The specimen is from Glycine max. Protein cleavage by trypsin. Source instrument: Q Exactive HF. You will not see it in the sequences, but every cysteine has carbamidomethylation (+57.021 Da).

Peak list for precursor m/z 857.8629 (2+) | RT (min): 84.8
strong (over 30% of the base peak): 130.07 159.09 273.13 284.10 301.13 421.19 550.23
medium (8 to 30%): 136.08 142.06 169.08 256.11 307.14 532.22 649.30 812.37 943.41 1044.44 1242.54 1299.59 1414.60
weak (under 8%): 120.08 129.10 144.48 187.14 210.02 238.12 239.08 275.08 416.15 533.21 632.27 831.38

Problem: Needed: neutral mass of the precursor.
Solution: Neutral mass = 2 × (m/z − 1.00728) = 1713.711 Da.

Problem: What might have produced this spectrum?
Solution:
  NWDGPTTMYVENCK (prob. 0.99)

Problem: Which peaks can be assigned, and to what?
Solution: 307.14 [y2 +CK]; 421.19 [y3 +N]; 550.23 [y4 +E]; 649.30 [y5 +V]; 812.37 [y6 +Y]; 943.41 [y7 +M]; 1044.44 [y8 +T]; 1242.54 [y10 +PT]; 1299.59 [y11 +G]; 1414.60 [y12 +D]; 301.13 [b2 +NW]; 416.15 [b3 +D]; 129.10 [y1-18]; 532.22 [y4-18]; 632.27 [y5-17]; 284.10 [b2-17]; 273.13 [a2]; 275.08 [int. NC]; 136.08 [imm. Y]; 159.09 [imm. W]

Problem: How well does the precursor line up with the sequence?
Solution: theoretical_mz=857.8636; error=-0.8 ppm.